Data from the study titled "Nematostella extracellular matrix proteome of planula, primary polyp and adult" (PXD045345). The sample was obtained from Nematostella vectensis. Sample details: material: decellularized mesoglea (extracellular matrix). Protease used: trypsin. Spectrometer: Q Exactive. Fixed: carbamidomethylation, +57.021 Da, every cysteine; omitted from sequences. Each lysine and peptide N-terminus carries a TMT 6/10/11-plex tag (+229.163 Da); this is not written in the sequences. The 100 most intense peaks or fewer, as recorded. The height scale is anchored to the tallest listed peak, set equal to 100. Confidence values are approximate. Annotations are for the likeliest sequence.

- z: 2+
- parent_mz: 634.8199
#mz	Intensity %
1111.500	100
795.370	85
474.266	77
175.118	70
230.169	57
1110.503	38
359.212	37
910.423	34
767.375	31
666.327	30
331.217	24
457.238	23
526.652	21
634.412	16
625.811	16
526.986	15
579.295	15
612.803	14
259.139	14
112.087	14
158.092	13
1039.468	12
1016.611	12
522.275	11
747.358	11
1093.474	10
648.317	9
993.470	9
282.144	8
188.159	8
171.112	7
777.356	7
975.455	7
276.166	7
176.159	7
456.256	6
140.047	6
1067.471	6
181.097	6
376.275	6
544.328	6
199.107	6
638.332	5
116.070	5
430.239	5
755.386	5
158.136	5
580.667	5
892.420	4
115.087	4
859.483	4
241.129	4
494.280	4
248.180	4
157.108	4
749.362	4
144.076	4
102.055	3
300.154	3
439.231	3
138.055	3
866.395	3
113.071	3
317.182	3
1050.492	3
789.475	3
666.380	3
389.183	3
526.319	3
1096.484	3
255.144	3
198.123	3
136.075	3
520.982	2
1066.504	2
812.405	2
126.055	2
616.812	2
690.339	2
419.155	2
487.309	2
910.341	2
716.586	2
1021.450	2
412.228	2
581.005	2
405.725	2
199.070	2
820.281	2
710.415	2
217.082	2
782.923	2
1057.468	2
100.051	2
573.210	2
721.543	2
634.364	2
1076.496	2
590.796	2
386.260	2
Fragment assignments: b5 at 795.370; y4 at 474.266; y1 at 175.118; intact tag at 230.169; b1 at 359.212; y8 at 910.423; a5 at 767.375; b4 at 666.327; a1 at 331.217; y4-NH3 at 457.238; parent-H2O 2+ at 625.811; b3 at 579.295; y2-NH3 at 259.139; Imm-R-NH3 at 112.087; y1-NH3 at 158.092; b2 at 522.275; y7 at 747.358; b4-H2O at 648.317; b7 at 993.470; internal-PTT-H2O at 282.144; internal-PT-CO at 171.112; b5-H2O at 777.356; b7-H2O at 975.455; y2 at 276.166; y4-H2O at 456.256; internal-PT-H2O at 181.097; internal-PT at 199.107; a4 at 638.332; b6 at 892.420; a2 at 494.280; y1-H2O at 157.108; Imm-E at 102.055; internal-PTT at 300.154; Imm-Y at 136.075; y6 at 690.339; internal-SE-H2O at 199.070; internal-SE at 217.082
Proposed peptide: EYGSEPTTR - 0.99
Error: +0.4 ppm | Intensity explained: 62% | Bonds covered: 8 of 8 | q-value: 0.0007 | Observed mass: 1267.625 Da